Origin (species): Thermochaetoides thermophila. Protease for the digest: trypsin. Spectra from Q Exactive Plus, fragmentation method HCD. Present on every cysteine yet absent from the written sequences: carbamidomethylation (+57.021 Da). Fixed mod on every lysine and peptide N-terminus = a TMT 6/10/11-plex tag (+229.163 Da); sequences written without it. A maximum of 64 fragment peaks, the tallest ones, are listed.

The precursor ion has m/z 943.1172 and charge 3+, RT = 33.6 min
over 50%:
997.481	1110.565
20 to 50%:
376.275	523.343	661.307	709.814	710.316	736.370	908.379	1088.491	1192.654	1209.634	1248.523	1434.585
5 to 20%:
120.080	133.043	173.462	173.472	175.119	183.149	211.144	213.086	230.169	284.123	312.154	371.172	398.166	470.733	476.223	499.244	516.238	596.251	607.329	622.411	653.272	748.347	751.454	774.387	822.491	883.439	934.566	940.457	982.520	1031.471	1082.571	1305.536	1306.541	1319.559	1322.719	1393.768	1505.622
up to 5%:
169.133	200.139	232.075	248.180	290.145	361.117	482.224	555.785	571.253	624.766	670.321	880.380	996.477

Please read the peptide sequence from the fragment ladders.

Charge 3+ and m/z 943.1172 put the neutral mass of the precursor at 2826.330 Da.

y ladder from the C-terminus, baseline water + proton = 19.018:
y1 175.119: +156.101 = R
y2 290.145: +115.026 = D
y3 476.223: +186.078 = W
y5 661.307: +185.084 = tentatively A + N, or G + Q, order unknown
y6 774.387: +113.080 = L/I
y8 1031.471: +257.084 = tentatively C(+57.02) + P, or E + Q, order unknown
y9 1088.491: +57.020 = G
y10 1248.523: +160.032 = C(+57.02)
y11 1319.559: +71.036 = A
y12 1434.585: +115.026 = maybe D
y13 1505.622: +71.037 = A
Gap from the last y ion to MH+: 1321.72 = a stretch that the mass alone does not identify

The b ions, taken from the N-terminus, build up from a proton (1.007):
b? 607.329: +606.322 = a stretch that the mass alone does not identify
b? 736.370: +129.041 = E
b? 883.439: +147.069 = F
b? 940.457: +57.018 = G
b? 997.481: +57.024 = G
b? 1110.565: +113.084 = L/I
b? 1209.634: +99.069 = V
b? 1322.719: +113.085 = L/I

These steps get as far as {606.322}EFGGLVLA{115.026}ACG{257.084}L{185.084}WDR, leaving the gaps open. L = Leu or Ile.

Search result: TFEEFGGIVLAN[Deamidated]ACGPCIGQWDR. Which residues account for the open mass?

[TMT6plex]-TFE weighs 606.322, for the gap of 606.322.
N[Deamidated] weighs 115.027, for the gap of 115.026.
PC[Carbamidomethyl] weighs 257.083, for the gap of 257.084.
GQ weighs 185.080, for the gap of 185.084.
The peptide's calculated mass is 2826.331 Da.

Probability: 99%
Ions assigned:
- imm F, 120.080
- imm C(cam), 133.043
- y1, 175.119
- cleaved tag, 230.169
- internal AC, 232.075
- y2, 290.145
- internal PCI, 371.172
- y3, 476.223
- y8(2+), 516.238
- b3, 607.329
- y10(2+), 624.766
- y5, 661.307
- b4, 736.370
- y6, 774.387
- b5, 883.439
- b6, 940.457
- b7, 997.481
- y8, 1031.471
- a8, 1082.571
- y9, 1088.491
- b8, 1110.565
- b9, 1209.634
- y10, 1248.523
- y11, 1319.559
- b10, 1322.719
- y12, 1434.585
- y13, 1505.622